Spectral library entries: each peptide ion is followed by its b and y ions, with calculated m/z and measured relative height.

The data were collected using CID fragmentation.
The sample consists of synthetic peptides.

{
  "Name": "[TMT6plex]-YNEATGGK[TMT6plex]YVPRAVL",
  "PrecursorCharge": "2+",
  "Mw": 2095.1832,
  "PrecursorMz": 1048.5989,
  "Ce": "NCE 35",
  "mass_to_charge": [393.234, 458.309, 507.276, 555.361, 587.879, 616.390, 636.319, 640.356, 644.901, 654.430, 695.424, 707.356, 721.888, 730.943, 771.422, 795.464, 808.404, 817.493, 819.948, 852.486, 865.425, 897.999, 922.447, 933.517, 983.052, 1231.772, 1279.705, 1288.794, 1389.842, 1442.768, 1460.879, 1541.836, 1589.921, 1703.964],
  "intensity": [123, 70, 245, 456, 88, 70, 631, 88, 158, 245, 53, 438, 210, 491, 543, 210, 210, 315, 193, 193, 105, 719, 140, 579, 999, 123, 210, 508, 403, 298, 579, 508, 88, 228],
  "annotation": ["b1", "y4", "b2", "y5", "y8 2+", "y9 2+", "b3", "b8 2+", "y10 2+", "y6", "y11 2+", "b4", "b9 2+", "y12 2+", "b10 2+", "y13 2+", "b5", "y7", "b11 2+", "y14 2+", "b6", "b12 2+", "b7", "b13 2+", "b14 2+", "y9", "b8", "y10", "y11", "b9", "y12", "b10", "y13", "y14"]
}

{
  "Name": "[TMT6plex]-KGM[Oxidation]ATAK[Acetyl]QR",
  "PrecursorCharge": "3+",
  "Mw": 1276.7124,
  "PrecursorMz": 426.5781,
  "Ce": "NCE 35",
  "mass_to_charge": [175.119, 237.145, 272.664, 281.665, 303.178, 317.183, 323.188, 358.265, 367.707, 403.226, 415.287, 432.224, 460.735, 473.283, 488.278, 544.320, 552.308, 562.322, 633.359, 645.368, 716.405, 734.407, 805.444],
  "intensity": [90, 30, 100, 260, 380, 230, 260, 529, 629, 509, 999, 40, 40, 679, 360, 779, 210, 200, 120, 370, 220, 20, 10],
  "annotation": ["y1", "y3 2+", "y4 2+", "b3 2+", "y2", "b4 2+", "y5 2+", "b1", "b5 2+", "b6 2+", "b2", "y7 2+", "y8 2+", "y3", "b7 2+", "y4", "b8 2+", "b3", "b4", "y5", "y6", "b5", "b6"]
}

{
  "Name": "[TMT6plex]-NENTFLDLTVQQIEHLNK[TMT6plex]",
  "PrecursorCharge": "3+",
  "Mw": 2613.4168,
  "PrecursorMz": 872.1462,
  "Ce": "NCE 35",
  "mass_to_charge": [344.213, 370.734, 376.276, 435.256, 473.256, 490.319, 491.798, 555.827, 587.299, 603.403, 619.856, 669.391, 688.346, 719.914, 740.462, 776.456, 833.970, 835.415, 890.512, 948.499, 964.046, 982.588, 1006.518, 1014.570, 1063.060, 1063.526, 1071.591, 1110.647, 1120.081, 1136.113, 1176.610, 1238.705, 1277.657, 1337.774, 1376.726, 1438.822, 1504.785, 1551.906, 1632.843, 1745.927, 1874.970],
  "intensity": [30, 120, 260, 10, 160, 619, 190, 90, 70, 629, 80, 130, 160, 30, 609, 360, 80, 330, 30, 320, 40, 290, 450, 10, 270, 999, 160, 140, 310, 20, 230, 190, 220, 60, 180, 50, 140, 20, 40, 50, 70],
  "annotation": ["b1", "y4 2+", "y1", "y5 2+", "b2", "y2", "y6 2+", "y7 2+", "b3", "y3", "y8 2+", "y9 2+", "b4", "y10 2+", "y4", "y11 2+", "y12 2+", "b5", "y13 2+", "b6", "y14 2+", "y6", "b15 2+", "y15 2+", "b16 2+", "b7", "y16 2+", "y7", "b17 2+", "y17 2+", "b8", "y8", "b9", "y9", "b10", "y10", "b11", "y11", "b12", "b13", "b14"]
}

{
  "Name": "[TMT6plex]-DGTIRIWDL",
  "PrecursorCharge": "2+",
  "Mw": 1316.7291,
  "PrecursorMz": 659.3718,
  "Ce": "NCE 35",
  "mass_to_charge": [345.197, 386.729, 443.271, 503.266, 536.311, 546.292, 593.825, 616.350, 702.393, 772.451, 815.477, 973.547],
  "intensity": [100, 90, 30, 40, 80, 50, 999, 40, 10, 10, 10, 130],
  "annotation": ["b1", "b5 2+", "b6 2+", "b3", "b7 2+", "y4", "b8 2+", "b4", "y5", "b5", "y6", "y8"]
}